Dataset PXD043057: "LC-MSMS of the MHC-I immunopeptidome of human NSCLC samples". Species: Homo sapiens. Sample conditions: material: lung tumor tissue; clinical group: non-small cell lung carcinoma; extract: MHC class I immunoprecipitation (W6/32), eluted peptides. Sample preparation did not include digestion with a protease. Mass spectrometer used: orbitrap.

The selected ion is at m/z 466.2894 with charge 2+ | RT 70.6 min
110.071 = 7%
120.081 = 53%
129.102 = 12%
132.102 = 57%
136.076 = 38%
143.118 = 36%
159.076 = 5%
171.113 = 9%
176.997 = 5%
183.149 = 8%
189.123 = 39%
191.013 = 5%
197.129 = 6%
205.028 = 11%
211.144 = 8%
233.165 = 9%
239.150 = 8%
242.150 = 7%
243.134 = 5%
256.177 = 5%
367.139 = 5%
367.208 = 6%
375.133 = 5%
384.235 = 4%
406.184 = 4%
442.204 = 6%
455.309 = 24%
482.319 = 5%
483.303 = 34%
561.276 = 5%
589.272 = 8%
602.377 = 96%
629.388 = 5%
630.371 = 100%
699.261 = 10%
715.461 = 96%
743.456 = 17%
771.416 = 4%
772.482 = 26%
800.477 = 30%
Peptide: VRAGVFLGL (confidence 95%)
PTMs: none
Chemical formula: C44H74N12O10
Error: -0.9 ppm
Intensity explained: 73%
Backbone bonds with an ion: 6 of 8
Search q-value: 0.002
Organism: Homo sapiens
Residues whose order the peaks leave open: V1-R2, A3-G4
Peak annotations: 120.08 -> imm(F), 132.10 -> y1, 171.11 -> y2-H2O, 189.12 -> y2, 239.15 -> b2-NH3, 256.18 -> b2, 367.21 -> b4-NH3, 384.24 -> b4, 455.31 -> a5, 483.30 -> b5, 602.38 -> a6, 630.37 -> b6, 715.46 -> a7, 743.46 -> b7, 772.48 -> a8, 800.48 -> b8